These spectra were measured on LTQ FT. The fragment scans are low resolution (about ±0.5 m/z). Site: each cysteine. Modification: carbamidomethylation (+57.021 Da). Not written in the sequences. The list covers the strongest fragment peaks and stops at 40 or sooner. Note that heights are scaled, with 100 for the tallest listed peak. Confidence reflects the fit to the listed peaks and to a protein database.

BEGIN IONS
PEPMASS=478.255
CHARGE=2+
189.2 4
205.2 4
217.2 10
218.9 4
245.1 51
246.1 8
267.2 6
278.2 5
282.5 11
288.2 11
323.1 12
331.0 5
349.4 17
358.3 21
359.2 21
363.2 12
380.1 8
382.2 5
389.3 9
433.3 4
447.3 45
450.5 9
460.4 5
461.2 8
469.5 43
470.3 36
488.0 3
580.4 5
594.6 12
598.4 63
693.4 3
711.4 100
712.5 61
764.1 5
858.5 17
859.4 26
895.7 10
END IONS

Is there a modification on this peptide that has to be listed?
Yes, this peptide carries oxidation on P3 and oxidation on P8.

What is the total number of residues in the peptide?
Its length is 9 residues.

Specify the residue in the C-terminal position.
Arginine, i.e. R.

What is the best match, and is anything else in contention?
MLP(ox)APAAP(ox)R (prob. 0.95)

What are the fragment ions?
a2 217.2 | b2 245.1 | y2 288.2 | b3 358.3 | y3 359.2 | parent-18^2+ 469.5 | y6 598.4 | y7-18 693.4 | y7 711.4

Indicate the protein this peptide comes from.
A disintegrin and metalloproteinase with thrombospondin motifs 8 (ADAMTS8, Q9UP79), residues 1 to 9.

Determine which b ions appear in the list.
b2 and b3.

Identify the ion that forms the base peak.
The ion observed at m/z 711.4 is y7. It represents the last 7 residues (PAPAAPR), charge 1+.

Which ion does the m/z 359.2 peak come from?
Peak m/z 359.2 -> y3: the last 3 residues (APR), charge 1+.